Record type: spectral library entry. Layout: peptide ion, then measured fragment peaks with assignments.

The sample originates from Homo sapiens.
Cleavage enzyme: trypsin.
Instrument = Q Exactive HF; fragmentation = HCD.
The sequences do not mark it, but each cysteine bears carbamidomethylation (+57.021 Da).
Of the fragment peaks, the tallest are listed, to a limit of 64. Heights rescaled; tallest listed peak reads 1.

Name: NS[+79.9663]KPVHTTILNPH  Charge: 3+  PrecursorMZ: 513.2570
152.057 [1.00]
136.062 [0.83]
480.597 [0.72] prec-H3PO4³⁺
253.130 [0.50] y2
474.593 [0.49]
110.072 [0.35] immonium H
112.051 [0.32]
156.077 [0.31] y1
564.812 [0.24] y10²⁺
694.390 [0.21] y6
555.807 [0.20] y10-H2O²⁺
129.103 [0.20]
480.259 [0.17] y4
594.329 [0.17] b11-H3PO4²⁺
468.918 [0.17]
323.177 [0.16] b6-H3PO4²⁺
309.179 [0.16]
593.342 [0.15] y5
235.119 [0.15] y2-H2O
466.751 [0.12] y8²⁺
795.437 [0.12] y7
212.290 [0.11]
295.140 [0.11]
373.701 [0.11] b7-H3PO4²⁺
424.224 [0.11] b8-H3PO4²⁺
267.145 [0.09]
442.582 [0.09]
1234.393 [0.09]
415.219 [0.08]
459.258 [0.08]
113.035 [0.08]
312.166 [0.08] b3-H3PO4
642.358 [0.07]
226.118 [0.07]
585.324 [0.07]
312.049 [0.07]
471.761 [0.07]
330.059 [0.07]
468.589 [0.07]
457.745 [0.07] y8-H2O²⁺
464.275 [0.06]
645.347 [0.06] b6-H3PO4
300.666 [0.06]
169.134 [0.06]
459.917 [0.06]
198.124 [0.06]
654.364 [0.06]
367.173 [0.06] y3
389.966 [0.06]
480.767 [0.05] b9-H3PO4²⁺
677.868 [0.05]
543.000 [0.05]
175.119 [0.05]
302.869 [0.05]
562.814 [0.05]
475.256 [0.05]
302.859 [0.05]
537.308 [0.05] b10-H3PO4²⁺
486.586 [0.05]
677.370 [0.05] y6-NH3
153.041 [0.05]
1234.486 [0.04]
474.575 [0.04]
314.664 [0.04]
Assignment confidence: 0.99

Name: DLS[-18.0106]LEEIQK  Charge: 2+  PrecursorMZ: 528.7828
646.341 [1.00] y5
383.229 [0.61] a4
155.118 [0.56] internal LS[-18.0106]-CO
147.113 [0.45] y1
414.727 [0.35] y7²⁺
129.103 [0.34] y1-H2O
201.124 [0.34] a2
856.442 [0.34]
517.298 [0.29] y4
258.145 [0.28] y2-NH3
669.310 [0.26] b6
951.516 [0.25]
183.113 [0.24] internal LS[-18.0106]
275.172 [0.24] y2
690.346 [0.22]
130.087 [0.21] y1-NH3
828.447 [0.20] y7
628.331 [0.20] y5-H2O
388.256 [0.19] y3
486.239 [0.19]
428.713 [0.19]
126.092 [0.17]
229.119 [0.16] b2
365.218 [0.14]
257.161 [0.14] y2-H2O
971.469 [0.14]
441.198 [0.13] internal S[-18.0106]LEE
298.140 [0.13] b3
759.425 [0.13] y6
139.087 [0.13]
167.082 [0.12]
471.269 [0.12] y8²⁺
211.108 [0.12] b2-H2O
782.395 [0.12] b7
240.134 [0.11]
411.224 [0.10] b4
312.156 [0.10] internal S[-18.0106]LE
540.267 [0.10] b5
519.778 [0.10] prec-H2O²⁺
244.166 [0.09]
520.268 [0.08] prec-NH3²⁺
554.283 [0.08]
242.150 [0.08] internal IQ
499.289 [0.07] y4-H2O
584.221 [0.07]
394.204 [0.07]
651.299 [0.06] b6-H2O
478.266 [0.06]
259.093 [0.06] internal EE
173.129 [0.06]
302.864 [0.06]
133.065 [0.06]
476.262 [0.05]
511.263 [0.05]
266.150 [0.05]
769.411 [0.05]
372.177 [0.05] internal LEE
754.400 [0.04] a7
366.203 [0.04]
469.194 [0.04]
505.253 [0.04]
969.527 [0.04]
371.193 [0.04] internal EIQ
112.051 [0.04]
Assignment confidence: 0.90